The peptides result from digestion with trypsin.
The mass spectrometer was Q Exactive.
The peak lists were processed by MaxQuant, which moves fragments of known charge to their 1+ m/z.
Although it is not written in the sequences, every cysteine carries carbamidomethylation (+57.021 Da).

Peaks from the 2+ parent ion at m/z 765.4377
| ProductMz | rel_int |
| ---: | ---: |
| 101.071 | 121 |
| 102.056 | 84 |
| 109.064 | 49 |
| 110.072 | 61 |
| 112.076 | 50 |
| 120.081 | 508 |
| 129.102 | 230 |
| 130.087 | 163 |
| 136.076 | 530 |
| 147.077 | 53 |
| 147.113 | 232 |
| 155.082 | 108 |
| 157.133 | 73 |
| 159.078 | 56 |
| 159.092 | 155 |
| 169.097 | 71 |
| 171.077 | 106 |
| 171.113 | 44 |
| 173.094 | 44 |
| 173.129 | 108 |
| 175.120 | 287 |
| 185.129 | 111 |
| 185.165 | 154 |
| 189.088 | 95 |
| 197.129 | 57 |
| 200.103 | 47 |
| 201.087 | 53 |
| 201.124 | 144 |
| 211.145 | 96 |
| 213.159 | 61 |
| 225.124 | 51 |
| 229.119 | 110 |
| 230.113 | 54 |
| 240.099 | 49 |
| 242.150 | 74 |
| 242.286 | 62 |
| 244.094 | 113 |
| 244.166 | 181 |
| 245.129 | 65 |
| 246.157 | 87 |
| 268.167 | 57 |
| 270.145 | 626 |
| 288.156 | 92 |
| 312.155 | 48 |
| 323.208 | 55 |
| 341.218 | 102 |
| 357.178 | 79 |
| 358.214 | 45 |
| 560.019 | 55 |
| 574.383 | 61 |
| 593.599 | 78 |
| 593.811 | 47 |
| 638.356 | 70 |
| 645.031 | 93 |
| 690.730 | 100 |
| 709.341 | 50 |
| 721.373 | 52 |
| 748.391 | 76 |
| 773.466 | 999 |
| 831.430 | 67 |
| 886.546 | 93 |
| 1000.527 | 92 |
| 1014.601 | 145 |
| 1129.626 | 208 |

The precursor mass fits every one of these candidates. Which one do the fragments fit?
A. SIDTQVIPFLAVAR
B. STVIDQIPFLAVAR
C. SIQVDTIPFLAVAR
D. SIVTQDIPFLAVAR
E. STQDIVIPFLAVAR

B - STVIDQIPFLAVAR.

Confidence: very strong, 99%
Labelled peaks:
773.466 → y7
270.145 → b3-H2O
120.081 → F immonium
175.120 → y1
1129.626 → y10
1014.601 → y9
101.071 → Q immonium
171.077 → b2-H2O
189.088 → b2
886.546 → y8
288.156 → b3
246.157 → y2
357.178 → internal-IDQ
242.150 → internal-AVA
358.214 → internal-IPF